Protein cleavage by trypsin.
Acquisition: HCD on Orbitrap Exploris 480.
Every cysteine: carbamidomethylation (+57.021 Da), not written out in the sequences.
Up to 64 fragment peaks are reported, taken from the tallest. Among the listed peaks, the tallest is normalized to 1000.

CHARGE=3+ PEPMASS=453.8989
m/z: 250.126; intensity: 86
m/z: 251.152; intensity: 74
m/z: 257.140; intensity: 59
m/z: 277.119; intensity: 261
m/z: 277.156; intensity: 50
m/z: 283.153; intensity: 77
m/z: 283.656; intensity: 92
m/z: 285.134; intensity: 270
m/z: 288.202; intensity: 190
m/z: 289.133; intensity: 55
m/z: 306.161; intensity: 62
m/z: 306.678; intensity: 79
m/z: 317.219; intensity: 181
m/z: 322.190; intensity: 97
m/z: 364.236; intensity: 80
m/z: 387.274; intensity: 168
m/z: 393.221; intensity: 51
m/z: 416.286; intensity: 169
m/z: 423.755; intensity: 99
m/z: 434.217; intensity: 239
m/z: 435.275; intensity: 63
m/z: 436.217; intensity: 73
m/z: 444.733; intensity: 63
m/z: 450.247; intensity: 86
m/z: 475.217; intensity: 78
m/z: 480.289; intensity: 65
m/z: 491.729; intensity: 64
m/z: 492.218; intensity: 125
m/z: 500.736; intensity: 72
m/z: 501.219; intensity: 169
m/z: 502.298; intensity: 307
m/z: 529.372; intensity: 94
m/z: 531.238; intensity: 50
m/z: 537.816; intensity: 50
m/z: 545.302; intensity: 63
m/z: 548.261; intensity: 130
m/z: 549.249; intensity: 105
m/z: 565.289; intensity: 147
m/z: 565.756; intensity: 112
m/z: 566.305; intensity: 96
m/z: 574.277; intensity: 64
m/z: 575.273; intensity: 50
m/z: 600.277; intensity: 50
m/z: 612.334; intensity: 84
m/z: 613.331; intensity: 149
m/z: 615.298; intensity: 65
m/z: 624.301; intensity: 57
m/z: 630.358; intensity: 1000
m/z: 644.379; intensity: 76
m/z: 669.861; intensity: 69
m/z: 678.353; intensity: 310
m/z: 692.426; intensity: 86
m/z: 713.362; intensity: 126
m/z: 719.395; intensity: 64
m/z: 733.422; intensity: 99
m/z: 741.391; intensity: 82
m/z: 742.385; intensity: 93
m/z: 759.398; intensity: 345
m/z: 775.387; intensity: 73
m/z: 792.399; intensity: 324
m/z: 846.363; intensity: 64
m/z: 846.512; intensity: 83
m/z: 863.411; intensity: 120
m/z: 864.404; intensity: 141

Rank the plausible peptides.
LVFHTDVNGAMR, probability 0.99

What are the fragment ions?
  289.133 y2-NH3
  306.161 y2
  434.217 y4
  491.729 y9-H2O++
  492.218 y9-NH3++
  500.736 y9++
  531.238 y5-NH3
  548.261 y5
  565.756 y10-NH3++
  574.277 y10++
  615.298 y11-NH3++
  713.362 b6
  863.411 y8

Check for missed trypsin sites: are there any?
Count: 0.